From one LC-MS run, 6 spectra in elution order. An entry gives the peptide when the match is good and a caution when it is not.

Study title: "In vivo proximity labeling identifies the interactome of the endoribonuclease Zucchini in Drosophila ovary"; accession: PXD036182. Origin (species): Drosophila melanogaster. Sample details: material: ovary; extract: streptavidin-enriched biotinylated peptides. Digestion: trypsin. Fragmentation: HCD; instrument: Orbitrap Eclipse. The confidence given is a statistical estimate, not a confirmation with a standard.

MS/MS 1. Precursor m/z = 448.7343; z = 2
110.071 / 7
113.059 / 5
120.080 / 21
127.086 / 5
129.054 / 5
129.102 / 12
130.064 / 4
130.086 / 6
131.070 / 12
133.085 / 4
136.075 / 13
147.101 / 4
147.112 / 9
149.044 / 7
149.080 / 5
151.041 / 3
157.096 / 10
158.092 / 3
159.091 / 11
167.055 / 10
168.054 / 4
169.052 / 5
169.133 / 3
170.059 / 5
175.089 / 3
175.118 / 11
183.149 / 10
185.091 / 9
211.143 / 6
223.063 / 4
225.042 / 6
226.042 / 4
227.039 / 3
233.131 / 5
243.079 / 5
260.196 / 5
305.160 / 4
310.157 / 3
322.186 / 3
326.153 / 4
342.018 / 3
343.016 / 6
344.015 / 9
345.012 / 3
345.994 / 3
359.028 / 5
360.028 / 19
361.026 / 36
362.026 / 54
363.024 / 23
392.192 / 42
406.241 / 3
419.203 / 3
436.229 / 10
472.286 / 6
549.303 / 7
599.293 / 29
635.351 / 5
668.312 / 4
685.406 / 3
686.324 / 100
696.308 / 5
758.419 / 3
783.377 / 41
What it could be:
* LPSYNFR | almost certain, 99%
Marked peaks: 120.08 [immonium F] | 136.08 [immonium Y] | 157.10 [internal-PS-28] | 158.09 [y1-17] | 175.12 [y1] | 183.15 [a2] | 185.09 [internal-PS] | 211.14 [b2] | 305.16 [y2-17] | 322.19 [y2] | 392.19 [y6^2] | 419.20 [y3-17] | 436.23 [y3] | 599.29 [y4] | 668.31 [y5-18] | 686.32 [y5] | 783.38 [y6]

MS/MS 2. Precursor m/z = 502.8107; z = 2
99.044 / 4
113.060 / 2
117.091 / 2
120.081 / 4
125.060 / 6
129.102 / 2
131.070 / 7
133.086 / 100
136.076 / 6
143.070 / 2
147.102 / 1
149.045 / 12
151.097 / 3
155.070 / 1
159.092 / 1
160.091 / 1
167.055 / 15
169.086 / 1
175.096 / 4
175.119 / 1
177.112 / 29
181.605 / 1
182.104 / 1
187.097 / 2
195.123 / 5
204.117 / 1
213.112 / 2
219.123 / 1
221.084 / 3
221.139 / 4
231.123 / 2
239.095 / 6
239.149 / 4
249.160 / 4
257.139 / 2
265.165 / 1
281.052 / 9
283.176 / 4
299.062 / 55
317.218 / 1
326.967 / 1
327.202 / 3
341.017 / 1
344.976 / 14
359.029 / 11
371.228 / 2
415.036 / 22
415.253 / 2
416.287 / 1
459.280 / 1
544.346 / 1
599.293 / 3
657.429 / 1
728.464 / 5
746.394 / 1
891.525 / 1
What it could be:
* LYALQVGLK | highly likely, 90%
Marked peaks: 129.10 [y1-18] | 136.08 [immonium Y] | 249.16 [a2] | 317.22 [y3] | 416.29 [y4] | 544.35 [y5] | 657.43 [y6] | 728.46 [y7] | 891.53 [y8]

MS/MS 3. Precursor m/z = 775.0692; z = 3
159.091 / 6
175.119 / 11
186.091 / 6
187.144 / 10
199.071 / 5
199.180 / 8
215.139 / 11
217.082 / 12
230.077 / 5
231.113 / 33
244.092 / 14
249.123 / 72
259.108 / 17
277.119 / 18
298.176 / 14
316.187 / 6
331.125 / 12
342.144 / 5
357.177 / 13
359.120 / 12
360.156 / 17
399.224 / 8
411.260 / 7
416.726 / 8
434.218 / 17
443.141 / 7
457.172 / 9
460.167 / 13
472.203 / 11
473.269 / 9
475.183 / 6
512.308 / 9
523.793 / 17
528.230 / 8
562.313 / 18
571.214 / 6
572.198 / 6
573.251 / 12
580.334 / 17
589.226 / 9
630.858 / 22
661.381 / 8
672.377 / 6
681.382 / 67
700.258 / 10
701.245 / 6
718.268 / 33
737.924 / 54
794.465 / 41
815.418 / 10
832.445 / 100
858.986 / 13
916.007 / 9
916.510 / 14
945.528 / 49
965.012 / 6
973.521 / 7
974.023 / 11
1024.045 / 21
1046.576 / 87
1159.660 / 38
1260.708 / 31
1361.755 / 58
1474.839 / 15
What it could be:
* EFTDNELITTLTIGNVKC[+57.0215]VR | almost certain, 99%
Marked peaks: 175.12 [y1] | 187.14 [internal-IT-28] | 199.07 [internal-TD-18] | 215.14 [internal-IT] | 217.08 [internal-TD] | 230.08 [internal-DN] | 244.09 [internal-NE] | 249.12 [a2] | 259.11 [b2-18] | 277.12 [b2] | 298.18 [internal-ITT-18] | 316.19 [internal-ITT] | 331.13 [internal-TDN] | 357.18 [internal-NEL] | 359.12 [internal-DNE] | 360.16 [b3-18] | 416.73 [y7^2] | 434.22 [y3] | 460.17 [internal-TDNE] | 472.20 [internal-DNEL] | 473.27 [y8^2] | 475.18 [b4-18] | 523.79 [y9^2] | 562.31 [y4] | 580.33 [y10^2] | 589.23 [b5-18] | 630.86 [y11^2] | 661.38 [y5] | 672.38 [y12-18^2] | 681.38 [y12^2] | 718.27 [b6-18] | 737.92 [y13^2] | 794.47 [y14^2] | 815.42 [y7-17] | 832.45 [y7] | 858.99 [y15^2] | 916.01 [y16^2] | 916.51 [y16^2 13C] | 945.53 [y8] | 965.01 [y17-17^2] | 973.52 [y17^2] | 974.02 [y17^2 13C] | 1024.05 [y18^2] | 1046.58 [y9] | 1159.66 [y10] | 1260.71 [y11] | 1361.76 [y12] | 1474.84 [y13]

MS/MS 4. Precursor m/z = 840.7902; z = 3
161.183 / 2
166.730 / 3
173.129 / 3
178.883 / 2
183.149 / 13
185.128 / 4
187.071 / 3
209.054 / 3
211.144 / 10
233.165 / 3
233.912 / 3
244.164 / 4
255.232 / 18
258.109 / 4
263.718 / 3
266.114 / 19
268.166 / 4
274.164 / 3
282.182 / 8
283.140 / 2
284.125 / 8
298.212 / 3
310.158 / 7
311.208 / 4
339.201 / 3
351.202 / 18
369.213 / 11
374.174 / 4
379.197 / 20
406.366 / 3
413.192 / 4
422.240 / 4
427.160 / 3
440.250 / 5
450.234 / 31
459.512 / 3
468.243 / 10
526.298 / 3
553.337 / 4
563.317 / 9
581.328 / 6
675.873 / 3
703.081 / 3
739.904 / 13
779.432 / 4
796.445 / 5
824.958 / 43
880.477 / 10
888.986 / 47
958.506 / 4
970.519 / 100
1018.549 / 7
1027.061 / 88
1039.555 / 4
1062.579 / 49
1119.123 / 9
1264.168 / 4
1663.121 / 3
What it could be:
* EGPLALYQGIGAALLRQATYTTGR | highly likely, 90%
Marked peaks: 183.15 [internal-PL-28] | 185.13 [internal-LA] | 187.07 [b2] | 211.14 [internal-PL] | 266.11 [b3-18] | 268.17 [internal-GPL] | 282.18 [internal-PLA] | 284.13 [b3] | 298.21 [internal-LAL] | 339.20 [internal-GPLA] | 379.20 [b4-18] | 440.25 [a5] | 450.23 [b5-18] | 468.24 [b5] | 553.34 [a6] | 563.32 [b6-18] | 581.33 [b6] | 675.87 [y12^2] | 739.90 [y14^2] | 796.45 [y15^2] | 824.96 [y16^2] | 880.48 [y17-17^2] | 888.99 [y17^2] | 970.52 [y18^2] | 1018.55 [y19-17^2] | 1027.06 [y19^2] | 1062.58 [y20^2] | 1119.12 [y21^2]

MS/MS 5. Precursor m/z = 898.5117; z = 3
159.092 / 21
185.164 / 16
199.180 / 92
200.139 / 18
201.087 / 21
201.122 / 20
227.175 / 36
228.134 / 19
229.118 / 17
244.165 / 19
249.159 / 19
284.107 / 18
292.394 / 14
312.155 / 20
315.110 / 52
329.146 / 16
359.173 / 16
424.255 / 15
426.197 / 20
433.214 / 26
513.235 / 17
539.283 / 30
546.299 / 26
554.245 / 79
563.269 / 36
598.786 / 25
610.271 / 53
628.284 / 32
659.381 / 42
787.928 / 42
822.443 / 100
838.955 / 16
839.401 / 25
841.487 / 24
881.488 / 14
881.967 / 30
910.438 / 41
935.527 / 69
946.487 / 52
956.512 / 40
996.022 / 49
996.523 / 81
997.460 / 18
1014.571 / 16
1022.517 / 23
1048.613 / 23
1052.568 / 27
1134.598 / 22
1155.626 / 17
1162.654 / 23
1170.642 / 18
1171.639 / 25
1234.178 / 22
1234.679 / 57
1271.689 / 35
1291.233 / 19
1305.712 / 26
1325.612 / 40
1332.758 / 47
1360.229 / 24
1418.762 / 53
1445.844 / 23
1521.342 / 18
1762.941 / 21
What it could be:
* IIGESESKYKLLGLNLLYLLSGNR | highly likely, 90%
Marked peaks: 199.18 [a2] | 227.18 [b2] | 433.21 [y4] | 546.30 [y5] | 659.38 [y6] | 822.44 [y7] | 935.53 [y8] | 1048.61 [y9] | 1162.65 [y10] | 1234.18 [y22^2] | 1234.68 [y22^2 13C] | 1332.76 [y12] | 1445.84 [y13]

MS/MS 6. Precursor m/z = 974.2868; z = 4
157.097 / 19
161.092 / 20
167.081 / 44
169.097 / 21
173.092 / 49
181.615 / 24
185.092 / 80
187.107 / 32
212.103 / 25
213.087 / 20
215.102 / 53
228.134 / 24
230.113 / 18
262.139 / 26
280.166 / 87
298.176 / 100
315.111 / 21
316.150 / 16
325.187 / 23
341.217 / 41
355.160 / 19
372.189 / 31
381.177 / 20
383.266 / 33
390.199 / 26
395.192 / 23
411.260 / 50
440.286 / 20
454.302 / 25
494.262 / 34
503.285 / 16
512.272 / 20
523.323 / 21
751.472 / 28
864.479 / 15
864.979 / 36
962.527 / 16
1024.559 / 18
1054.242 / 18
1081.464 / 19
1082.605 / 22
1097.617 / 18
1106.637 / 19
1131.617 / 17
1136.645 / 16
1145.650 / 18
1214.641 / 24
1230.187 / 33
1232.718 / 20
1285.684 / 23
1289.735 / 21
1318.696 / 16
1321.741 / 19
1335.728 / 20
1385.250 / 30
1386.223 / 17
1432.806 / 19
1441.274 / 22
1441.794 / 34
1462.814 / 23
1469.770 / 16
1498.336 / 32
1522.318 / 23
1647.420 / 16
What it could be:
* VDPSIIGGLIVSIGDKYVDMSIATKVKLYTDVIQTAA | about even, 60%
Marked peaks: 161.09 [y2] | 187.11 [a2] | 215.10 [b2] | 228.13 [internal-IGG] | 262.14 [y3] | 280.17 [internal-PSI-18] | 298.18 [internal-PSI] | 316.15 [internal-TDV] | 341.22 [internal-VIQ] | 372.19 [y4-18] | 381.18 [b4-18] | 383.27 [internal-GLIV] | 390.20 [y4] | 411.26 [internal-PSII] | 494.26 [b5-18] | 503.29 [y5] | 512.27 [b5] | 864.48 [b17^2] | 962.53 [b19-18^2] | 1214.64 [b24-17^2] | 1321.74 [y12] | 1432.81 [y13-17]